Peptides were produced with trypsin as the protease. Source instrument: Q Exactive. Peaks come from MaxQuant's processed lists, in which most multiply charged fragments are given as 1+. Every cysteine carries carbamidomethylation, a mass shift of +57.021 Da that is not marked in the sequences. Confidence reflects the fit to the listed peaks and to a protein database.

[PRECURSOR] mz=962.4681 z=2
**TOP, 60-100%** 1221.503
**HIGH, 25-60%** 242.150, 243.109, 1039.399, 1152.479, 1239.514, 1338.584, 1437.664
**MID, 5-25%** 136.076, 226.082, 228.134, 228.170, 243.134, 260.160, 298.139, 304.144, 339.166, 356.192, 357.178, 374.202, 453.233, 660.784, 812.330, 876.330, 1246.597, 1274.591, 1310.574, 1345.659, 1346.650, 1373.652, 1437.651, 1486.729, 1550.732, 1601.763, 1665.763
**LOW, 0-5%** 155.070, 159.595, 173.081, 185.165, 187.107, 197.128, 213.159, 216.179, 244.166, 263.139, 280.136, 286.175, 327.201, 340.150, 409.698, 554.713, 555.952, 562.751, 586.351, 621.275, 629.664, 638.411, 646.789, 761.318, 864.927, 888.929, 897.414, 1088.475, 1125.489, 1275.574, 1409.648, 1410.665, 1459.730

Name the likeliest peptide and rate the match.
1. RM(ox)PCAEDYLSVVLNQL (prob. 0.95)

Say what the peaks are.
- 136.076: imm Y
- 185.165: internal VL-CO
- 187.107: internal SV
- 213.159: internal VL
- 228.134: internal LN
- 242.150: y2-H2O+
- 243.109: internal NQ
- 243.134: y2-NH3+
- 260.160: y2+
- 286.175: internal SVV
- 304.144: b2+
- 327.201: internal VLN
- 356.192: y3-H2O+
- 357.178: y3-NH3+
- 374.202: y3+
- 586.351: y5+
- 660.784: b11-H2O++
- 812.330: b7-CH4SO+
- 876.330: b7+
- 1039.399: b8+
- 1088.475: b9-CH4SO+
- 1152.479: b9+
- 1221.503: b10-H2O+
- 1239.514: b10+
- 1274.591: b11-CH4SO+
- 1338.584: b11+
- 1373.652: b12-CH4SO+
- 1409.648: a12+
- 1437.651: b12+
- 1486.729: b13-CH4SO+
- 1550.732: b13+